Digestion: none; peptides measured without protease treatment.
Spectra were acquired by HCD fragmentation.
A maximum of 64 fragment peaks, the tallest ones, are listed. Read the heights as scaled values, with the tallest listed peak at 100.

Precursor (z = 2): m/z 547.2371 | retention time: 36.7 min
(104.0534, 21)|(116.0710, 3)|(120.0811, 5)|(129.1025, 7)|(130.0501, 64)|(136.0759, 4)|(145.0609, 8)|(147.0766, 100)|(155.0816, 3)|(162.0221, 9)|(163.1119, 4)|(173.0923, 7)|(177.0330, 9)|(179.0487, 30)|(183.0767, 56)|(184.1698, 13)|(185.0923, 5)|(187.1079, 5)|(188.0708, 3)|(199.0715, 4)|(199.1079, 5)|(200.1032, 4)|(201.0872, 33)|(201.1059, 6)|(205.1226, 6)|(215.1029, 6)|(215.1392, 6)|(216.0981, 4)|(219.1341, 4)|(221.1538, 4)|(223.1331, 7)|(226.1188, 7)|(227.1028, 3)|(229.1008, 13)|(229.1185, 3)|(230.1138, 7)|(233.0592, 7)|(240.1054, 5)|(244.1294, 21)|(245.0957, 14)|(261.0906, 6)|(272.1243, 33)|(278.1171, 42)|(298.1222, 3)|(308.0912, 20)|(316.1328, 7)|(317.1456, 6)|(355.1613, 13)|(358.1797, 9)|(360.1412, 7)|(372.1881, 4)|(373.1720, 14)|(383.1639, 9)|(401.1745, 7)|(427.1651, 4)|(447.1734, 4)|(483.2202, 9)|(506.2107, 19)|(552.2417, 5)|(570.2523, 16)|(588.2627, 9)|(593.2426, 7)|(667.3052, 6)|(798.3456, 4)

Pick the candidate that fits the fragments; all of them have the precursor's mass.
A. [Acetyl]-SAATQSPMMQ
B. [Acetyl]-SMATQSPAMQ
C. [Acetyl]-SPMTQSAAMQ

A, which is [Acetyl]-SAATQSPMMQ. Matched fragment ions of the b and y series: 9 for A, 4 for B and 4 for C.

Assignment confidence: confident, 99%
Identified fragments: immonium M = 104.0534, b1 = 130.0501, y1 = 147.0766, a2 = 173.0923, b2-H2O = 183.0767, internal SP = 185.0923, b2 = 201.0872, internal PM-CO = 201.1059, internal QS = 216.0981, internal PM = 229.1008, internal TQ = 230.1138, a3 = 244.1294, y2-NH3 = 261.0906, b3 = 272.1243, y2 = 278.1171, internal SPM-H2O = 298.1222, internal SPM = 316.1328, internal TQS = 317.1456, b4-H2O = 355.1613, internal PMM = 360.1412, internal AATQ = 372.1881, b4 = 373.1720, internal SPMM = 447.1734, b5-H2O = 483.2202, y4 = 506.2107, b6-H2O = 570.2523, b6 = 588.2627, y5 = 593.2426, b7-H2O = 667.3052, b8-H2O = 798.3456